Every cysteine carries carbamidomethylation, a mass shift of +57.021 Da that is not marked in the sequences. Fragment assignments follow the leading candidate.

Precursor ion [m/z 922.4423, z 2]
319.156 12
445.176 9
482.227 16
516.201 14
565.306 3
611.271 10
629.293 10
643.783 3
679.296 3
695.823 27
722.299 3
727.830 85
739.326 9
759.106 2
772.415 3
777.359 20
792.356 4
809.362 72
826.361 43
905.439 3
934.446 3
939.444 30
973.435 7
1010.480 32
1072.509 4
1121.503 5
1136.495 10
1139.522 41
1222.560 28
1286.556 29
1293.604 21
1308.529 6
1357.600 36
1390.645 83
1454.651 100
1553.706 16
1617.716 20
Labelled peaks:
445.176	internal PAM(+15.99)E
482.227	y4+
611.271	y5+
629.293	internal PAM(+15.99)EAL
643.783	y11++
679.296	y12++
722.299	y6-NH3+
727.830	y13++
739.326	y6+
777.359	y14-CH4SO++
809.362	y14++
826.361	y7+
905.439	b8+
939.444	y8+
1010.480	y9+
1121.503	y10-H2O+
1139.522	y10+
1222.560	y11-CH4SO+
1286.556	y11+
1293.604	y12-CH4SO+
1357.600	y12+
1390.645	y13-CH4SO+
1454.651	y13+
1553.706	y14-CH4SO+
1617.716	y14+
Interpretation: LIYPAM(+15.99)EALSQEYGDK
Probability: 99%
Modified residues: oxidation on M6; Calculated monoisotopic mass: 1842.8710 Da; Precursor mass error: -0.5 ppm; Intensity explained: 88%; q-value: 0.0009; Measured neutral mass: 1842.870 Da; Residues the ladder does not order: Y13-K16

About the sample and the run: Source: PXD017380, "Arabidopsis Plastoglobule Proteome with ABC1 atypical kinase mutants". The sample was prepared from Arabidopsis thaliana. Recorded for this sample: strain: Col-0; time: 2.5 weeks growth; medium: soil, 16 hour photoperiod. The sample was digested using trypsin. Recorded on Q Exactive.